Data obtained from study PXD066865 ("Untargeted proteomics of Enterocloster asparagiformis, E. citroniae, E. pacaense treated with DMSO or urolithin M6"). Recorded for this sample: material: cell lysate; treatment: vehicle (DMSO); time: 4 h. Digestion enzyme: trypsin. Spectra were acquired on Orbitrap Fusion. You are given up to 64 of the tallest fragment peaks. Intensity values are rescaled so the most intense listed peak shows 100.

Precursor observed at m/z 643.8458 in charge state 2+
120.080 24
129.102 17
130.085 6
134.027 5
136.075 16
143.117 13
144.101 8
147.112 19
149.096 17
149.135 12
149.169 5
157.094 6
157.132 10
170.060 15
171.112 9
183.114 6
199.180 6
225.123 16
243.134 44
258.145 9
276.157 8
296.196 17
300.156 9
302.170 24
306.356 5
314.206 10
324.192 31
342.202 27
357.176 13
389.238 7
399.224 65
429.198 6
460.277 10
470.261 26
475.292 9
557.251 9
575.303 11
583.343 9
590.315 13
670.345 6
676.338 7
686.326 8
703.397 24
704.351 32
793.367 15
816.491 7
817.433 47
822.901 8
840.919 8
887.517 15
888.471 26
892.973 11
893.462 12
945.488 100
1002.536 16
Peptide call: [Formyl]-LTVGAIEDAIEK (0.90)
Modifications: formylation on the N-terminus | Calculated monoisotopic mass: 1285.6765 Da | Precursor mass error: +0.4 ppm | Bond coverage: 10 of 11 | Stretches of unproven order: L1-T2
Annotation:
120.080 24 unassigned
129.102 17 y1-H2O
130.085 6 y1-NH3
134.027 5 unassigned
136.075 16 unassigned
143.117 13 unassigned
144.101 8 unassigned
147.112 19 y1
149.096 17 unassigned
149.135 12 unassigned
149.169 5 unassigned
157.094 6 unassigned
157.132 10 unassigned
170.060 15 unassigned
171.112 9 unassigned
183.114 6 unassigned
199.180 6 unassigned
225.123 16 b2-H2O
243.134 44 b2
258.145 9 y2-H2O
276.157 8 y2
296.196 17 unassigned
300.156 9 int(DAI)
302.170 24 unassigned
306.356 5 unassigned
314.206 10 a3
324.192 31 b3-H2O
342.202 27 b3
357.176 13 unassigned
389.238 7 y3
399.224 65 b4
429.198 6 int(AIED)
460.277 10 y4
470.261 26 b5
475.292 9 unassigned
557.251 9 unassigned
575.303 11 y5
583.343 9 b6
590.315 13 unassigned
670.345 6 unassigned
676.338 7 unassigned
686.326 8 y6-H2O
703.397 24 unassigned
704.351 32 y6
793.367 15 unassigned
816.491 7 unassigned
817.433 47 y7
822.901 8 unassigned
840.919 8 unassigned
887.517 15 unassigned
888.471 26 y8
892.973 11 unassigned
893.462 12 unassigned
945.488 100 y9
1002.536 16 unassigned